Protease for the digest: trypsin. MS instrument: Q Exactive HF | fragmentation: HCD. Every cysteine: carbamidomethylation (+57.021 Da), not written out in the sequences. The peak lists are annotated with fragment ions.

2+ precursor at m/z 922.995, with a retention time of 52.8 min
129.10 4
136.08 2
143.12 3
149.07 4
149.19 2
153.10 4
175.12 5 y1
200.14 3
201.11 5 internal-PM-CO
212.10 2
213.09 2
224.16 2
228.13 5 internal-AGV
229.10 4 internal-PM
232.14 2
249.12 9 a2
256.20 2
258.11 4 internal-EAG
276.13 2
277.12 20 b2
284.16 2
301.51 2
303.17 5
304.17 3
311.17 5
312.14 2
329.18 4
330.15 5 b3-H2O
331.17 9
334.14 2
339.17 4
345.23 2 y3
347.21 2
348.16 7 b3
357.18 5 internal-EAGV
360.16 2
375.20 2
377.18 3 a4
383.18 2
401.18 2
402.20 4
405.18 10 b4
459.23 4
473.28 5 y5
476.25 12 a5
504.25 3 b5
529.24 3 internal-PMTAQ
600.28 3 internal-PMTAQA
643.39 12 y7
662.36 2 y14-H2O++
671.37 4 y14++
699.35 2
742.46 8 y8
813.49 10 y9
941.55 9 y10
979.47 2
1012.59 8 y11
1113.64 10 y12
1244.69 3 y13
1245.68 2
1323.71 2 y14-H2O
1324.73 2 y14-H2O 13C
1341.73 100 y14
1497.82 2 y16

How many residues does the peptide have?
Its length is 19 residues.

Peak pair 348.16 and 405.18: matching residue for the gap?
For a gap of 57.02, the match is glycine (G), with residue mass 57.02.

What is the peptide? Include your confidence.
FEAGVPMTAQAVGLGAAVR
Assignment confidence: 99%
Other contenders: none

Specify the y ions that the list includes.
y1, y3, y5, y7, y8, y9, y10, y11, y12, y13, y14 and y16.

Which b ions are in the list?
b2, b3, b4 and b5.